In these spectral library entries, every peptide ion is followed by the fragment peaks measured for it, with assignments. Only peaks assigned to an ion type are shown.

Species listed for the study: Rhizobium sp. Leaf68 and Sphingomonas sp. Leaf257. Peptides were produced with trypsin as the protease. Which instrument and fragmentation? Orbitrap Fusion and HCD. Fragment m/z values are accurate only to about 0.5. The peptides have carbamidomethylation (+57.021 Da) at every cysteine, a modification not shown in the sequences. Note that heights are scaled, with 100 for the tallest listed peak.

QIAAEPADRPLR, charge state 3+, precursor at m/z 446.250
(175.1 17) (y1),
(214.1 9) (a2),
(224.2 11) (b2-H2O),
(271.2 23) (y4²⁺ or y2-NH3),
(296.2 9) (b3-NH3),
(341.0 8) (b7²⁺),
(364.2 6) (y6²⁺),
(385.3 11) (y3),
(412.8 100) (y7²⁺),
(440.3 42) (precursor-H2O³⁺),
(495.1 8) (b5-H2O),
(512.9 33) (y9²⁺),
(548.3 76) (y10²⁺),
(605.0 6) (y11²⁺),
(807.5 7) (y7-NH3)
Confidence: 0.99

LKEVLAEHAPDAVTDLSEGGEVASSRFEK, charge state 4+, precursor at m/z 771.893
(129.1 65) (y1-H2O),
(242.1 17) (b2),
(258.1 14) (y2-H2O),
(371.4 13) (b3),
(460.9 18) (b8²⁺),
(496.4 12) (b9²⁺),
(699.0 23) (y20³⁺),
(748.6 13) (y14²⁺),
(753.5 15) (y6),
(795.5 16) (b15²⁺),
(824.4 17) (y7),
(835.1 11) (y24³⁺),
(856.6 41) (y16²⁺),
(872.7 22) (y25³⁺),
(905.9 36) (y17²⁺ or y26³⁺),
(941.6 12) (y18²⁺),
(948.8 100) (y27³⁺),
(991.5 12) (b9),
(1047.8 80) (y20²⁺),
(1083.0 17) (y21²⁺)
Confidence: 0.99

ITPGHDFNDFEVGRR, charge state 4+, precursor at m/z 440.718
(110.2 13) (H immonium),
(120.1 40) (F immonium),
(175.1 31) (y1),
(187.1 48) (a2),
(215.2 18) (b2),
(244.2 23) (y4²⁺),
(371.2 12) (y3-NH3),
(382.4 100) (y6²⁺),
(464.6 79) (y11³⁺),
(470.2 13) (y4-NH3),
(483.7 29) (y12³⁺),
(487.2 14) (y4),
(496.9 23) (y8²⁺),
(516.0 30) (y13³⁺),
(570.4 76) (y9²⁺),
(599.4 10) (y5-NH3),
(627.9 79) (y10²⁺),
(696.5 25) (y11²⁺),
(725.0 48) (y12²⁺)
Confidence: 0.99